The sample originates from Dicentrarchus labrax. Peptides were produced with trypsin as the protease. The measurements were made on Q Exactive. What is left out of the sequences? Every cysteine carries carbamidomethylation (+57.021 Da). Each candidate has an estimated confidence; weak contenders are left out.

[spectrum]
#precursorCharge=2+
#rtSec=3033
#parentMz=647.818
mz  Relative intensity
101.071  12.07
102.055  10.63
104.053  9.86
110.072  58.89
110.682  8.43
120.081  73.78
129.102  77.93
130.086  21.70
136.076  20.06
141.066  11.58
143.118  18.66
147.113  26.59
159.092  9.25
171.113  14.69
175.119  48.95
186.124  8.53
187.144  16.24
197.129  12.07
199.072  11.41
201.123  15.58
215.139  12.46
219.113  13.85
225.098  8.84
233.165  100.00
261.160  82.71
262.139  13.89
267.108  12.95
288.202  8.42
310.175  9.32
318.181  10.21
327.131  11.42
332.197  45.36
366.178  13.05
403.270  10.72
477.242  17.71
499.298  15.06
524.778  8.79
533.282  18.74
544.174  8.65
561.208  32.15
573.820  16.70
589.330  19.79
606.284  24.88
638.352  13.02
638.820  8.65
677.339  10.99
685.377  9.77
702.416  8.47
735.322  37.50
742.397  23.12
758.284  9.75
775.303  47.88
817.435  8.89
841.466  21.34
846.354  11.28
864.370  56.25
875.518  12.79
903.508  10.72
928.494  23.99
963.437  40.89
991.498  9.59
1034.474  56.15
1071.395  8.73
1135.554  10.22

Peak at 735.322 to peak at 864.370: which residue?
For a gap of 129.048, the match is glutamate (E), with residue mass 129.043.

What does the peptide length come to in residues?
Peptide length = 11 residues.

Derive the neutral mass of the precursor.
With 1.00728 as the proton mass, (m/z − 1.00728) × 2 = 1293.621 Da.

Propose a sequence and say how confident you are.
LFAVEEESNTR - very high, 99%

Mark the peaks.
102.055: E immonium, 120.081: F immonium, 143.118: AV-CO internal, 171.113: AV internal, 175.119: y1, 219.113: FA internal, 233.165: a2, 261.160: b2, 318.181: FAV internal, 332.197: b3, 477.242: y4, 606.284: y5, 735.322: y6, 846.354: y7-H2O, 864.370: y7, 963.437: y8, 1034.474: y9